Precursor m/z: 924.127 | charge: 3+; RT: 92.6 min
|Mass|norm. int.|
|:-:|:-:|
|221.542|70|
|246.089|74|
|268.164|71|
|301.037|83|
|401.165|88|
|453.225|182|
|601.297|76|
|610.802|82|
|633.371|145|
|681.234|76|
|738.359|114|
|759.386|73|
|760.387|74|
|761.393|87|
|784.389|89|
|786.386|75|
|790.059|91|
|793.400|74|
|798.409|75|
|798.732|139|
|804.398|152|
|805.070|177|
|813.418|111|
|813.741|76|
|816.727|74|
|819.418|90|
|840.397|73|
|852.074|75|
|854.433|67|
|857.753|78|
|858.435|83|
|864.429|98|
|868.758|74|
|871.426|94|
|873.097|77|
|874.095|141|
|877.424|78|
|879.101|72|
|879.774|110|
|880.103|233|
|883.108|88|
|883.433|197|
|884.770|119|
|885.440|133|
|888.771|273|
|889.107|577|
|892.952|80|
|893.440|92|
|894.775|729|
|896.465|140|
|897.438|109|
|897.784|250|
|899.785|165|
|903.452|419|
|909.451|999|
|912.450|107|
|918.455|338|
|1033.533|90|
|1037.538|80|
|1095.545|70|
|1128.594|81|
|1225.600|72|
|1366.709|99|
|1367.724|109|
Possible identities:
- VGDEIEIVGLRPTQSTVVTGVEMFR plus a calcium ion in place of two protons (+37.947 Da), site not determined	40%
Observed mass: 2769.359 Da
Annotation:
ion	m/z
b4	401.165
y3	453.225
b11-H2O++	601.297
b6	681.234
y6	738.359
y15++	854.433
parent-NH3+++	918.455
y9	1037.538
y11	1225.600

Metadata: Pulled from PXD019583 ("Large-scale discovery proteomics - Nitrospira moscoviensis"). The sample derives from Nitrospira moscoviensis. Experimental condition: run type: fraction series; strain: M-1; genome: NZ_CP011801.1; material: cells; medium: NOB mineral salts medium with nitrite; setting: membrane bioreactor, steady state; extract: soluble protein fraction, high pH reversed-phase fractionated; fraction: high pH fraction 6. Protein digestion was performed with trypsin. Data acquired on Q Exactive.